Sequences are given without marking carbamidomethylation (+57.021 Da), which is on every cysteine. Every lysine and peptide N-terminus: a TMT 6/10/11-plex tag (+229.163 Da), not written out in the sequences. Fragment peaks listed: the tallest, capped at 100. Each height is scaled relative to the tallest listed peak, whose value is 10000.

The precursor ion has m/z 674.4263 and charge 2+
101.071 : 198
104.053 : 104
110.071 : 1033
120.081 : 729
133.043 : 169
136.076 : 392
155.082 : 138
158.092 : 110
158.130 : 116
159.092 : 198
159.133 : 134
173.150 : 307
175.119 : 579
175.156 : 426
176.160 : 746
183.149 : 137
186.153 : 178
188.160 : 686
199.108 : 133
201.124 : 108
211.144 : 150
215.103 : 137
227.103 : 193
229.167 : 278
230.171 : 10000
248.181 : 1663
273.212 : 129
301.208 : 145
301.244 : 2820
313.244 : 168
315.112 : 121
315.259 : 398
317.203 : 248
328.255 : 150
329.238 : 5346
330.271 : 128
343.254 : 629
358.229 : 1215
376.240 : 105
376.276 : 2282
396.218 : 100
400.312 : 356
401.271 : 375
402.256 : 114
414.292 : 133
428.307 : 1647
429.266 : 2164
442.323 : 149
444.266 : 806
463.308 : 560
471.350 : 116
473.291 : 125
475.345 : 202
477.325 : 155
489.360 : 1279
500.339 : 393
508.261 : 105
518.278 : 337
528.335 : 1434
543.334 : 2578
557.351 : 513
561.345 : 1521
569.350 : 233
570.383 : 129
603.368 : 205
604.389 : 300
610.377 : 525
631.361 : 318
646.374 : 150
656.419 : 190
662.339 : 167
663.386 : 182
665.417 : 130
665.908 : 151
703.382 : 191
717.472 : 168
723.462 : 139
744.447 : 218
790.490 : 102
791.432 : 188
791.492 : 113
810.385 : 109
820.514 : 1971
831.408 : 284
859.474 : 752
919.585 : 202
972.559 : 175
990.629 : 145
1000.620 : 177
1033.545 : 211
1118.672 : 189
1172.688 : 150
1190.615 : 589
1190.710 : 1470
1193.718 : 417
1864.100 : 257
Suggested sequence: QAVPLFSK, near certain, 99%
Modified residues: only the fixed ones | Chemical formula: C58[13C]8H108N12[15N]2O15 | Calculated monoisotopic mass: 1346.8328 Da | Error: +3.9 ppm | Bond coverage: 7 of 7 | Organism: Homo sapiens
Peak assignments: imm(Q) = 101.071; imm(F) = 120.081; tag ion = 230.171; b1 = 358.229; y1 = 376.276; a2 = 401.271; b2 = 429.266; y2 = 463.308; a3 = 500.339; b3 = 528.335; y3 = 610.377; prec-H2O^2+ = 665.417; prec-NH3^2+ = 665.908; y4 = 723.462; y5 = 820.514; y6 = 919.585

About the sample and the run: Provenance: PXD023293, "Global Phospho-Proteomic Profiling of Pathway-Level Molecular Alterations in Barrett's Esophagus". The analysed material came from Homo sapiens. Recorded for this sample: material: esophageal biopsy; multiplexed: Barrett's esophagus, paired adjacent normal and non-Barrett's control biopsies. Cleaved with trypsin. The experiment used Q Exactive HF-X as its mass spectrometer. The software merged each recognised isotope cluster into one peak at charge 1.